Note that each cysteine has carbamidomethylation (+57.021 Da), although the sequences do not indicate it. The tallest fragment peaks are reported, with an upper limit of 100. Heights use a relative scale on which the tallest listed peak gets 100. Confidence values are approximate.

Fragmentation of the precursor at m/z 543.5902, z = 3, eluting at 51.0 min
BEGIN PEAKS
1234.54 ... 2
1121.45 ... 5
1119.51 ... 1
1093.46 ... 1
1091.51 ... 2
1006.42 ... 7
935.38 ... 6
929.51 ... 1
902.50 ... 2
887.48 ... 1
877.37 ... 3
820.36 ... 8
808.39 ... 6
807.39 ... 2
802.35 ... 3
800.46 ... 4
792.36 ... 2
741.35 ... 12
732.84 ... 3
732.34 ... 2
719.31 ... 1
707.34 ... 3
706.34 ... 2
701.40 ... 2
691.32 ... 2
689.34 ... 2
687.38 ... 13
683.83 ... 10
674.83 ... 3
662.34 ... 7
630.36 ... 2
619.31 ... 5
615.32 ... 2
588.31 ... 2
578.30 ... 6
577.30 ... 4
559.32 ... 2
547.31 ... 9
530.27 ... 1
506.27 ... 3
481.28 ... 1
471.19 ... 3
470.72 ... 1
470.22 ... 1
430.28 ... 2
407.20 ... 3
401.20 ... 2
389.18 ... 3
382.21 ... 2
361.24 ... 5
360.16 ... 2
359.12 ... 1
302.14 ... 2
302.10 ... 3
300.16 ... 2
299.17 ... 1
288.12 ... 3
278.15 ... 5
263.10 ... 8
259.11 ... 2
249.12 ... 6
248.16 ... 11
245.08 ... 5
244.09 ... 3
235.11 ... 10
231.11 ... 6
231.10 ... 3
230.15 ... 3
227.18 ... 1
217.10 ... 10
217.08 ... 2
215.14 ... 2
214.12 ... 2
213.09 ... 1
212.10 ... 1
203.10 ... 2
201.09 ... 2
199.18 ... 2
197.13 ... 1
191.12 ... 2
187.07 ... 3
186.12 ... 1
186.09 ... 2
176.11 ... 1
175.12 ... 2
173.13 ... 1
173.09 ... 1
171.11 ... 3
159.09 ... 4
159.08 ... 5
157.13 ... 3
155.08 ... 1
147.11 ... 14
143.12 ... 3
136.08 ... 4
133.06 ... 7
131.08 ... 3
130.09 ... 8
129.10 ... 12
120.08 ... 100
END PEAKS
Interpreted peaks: {"y1 +K": 147.11, "y2 +T": 248.16, "y3 +L": 361.24, "y5 +GE": 547.31, "y6 +D": 662.34, "y11^2": 619.31, "y12^2 +E": 683.83, "y13^2 +D": 741.35, "b2 +FD": 263.10, "b6": 719.31, "b6^2": 360.16, "b7 +T": 820.36, "y1-18": 129.10, "y1-17": 130.09, "y2-18": 230.15, "y12-18^2": 674.83, "y13-18^2": 732.34, "b7-18": 802.35, "a2": 235.11, "a6": 691.32, "a7": 792.36, "EG-28 internal": 159.08, "EG internal": 187.07, "LT-18 internal": 197.13, "LT internal": 215.14, "DE-28 internal": 217.08, "TF-18 internal": 231.11, "DE internal": 245.08, "TF internal": 249.12, "GEL internal": 300.16, "DEG internal": 302.10, "GELT internal": 401.20, "imm F": 120.08}
Suggested sequence: FDEGRNTFDGELTK
Est. probability: 99%
Precursor mass error: +0.6 ppm; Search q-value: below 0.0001; Measured neutral mass: 1627.749 Da; Residues whose order the peaks leave open: G4-N6, G10-E11
Likely interfering peptide: EFTEAVEMK/2 at m/z 542.26, with y2 278.15, y3 407.20, y4 506.27, y5 577.30, y6 706.34, y7 807.39

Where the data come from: Sample: Dicentrarchus labrax. Proteins were subjected to digestion with trypsin. The data come from Q Exactive.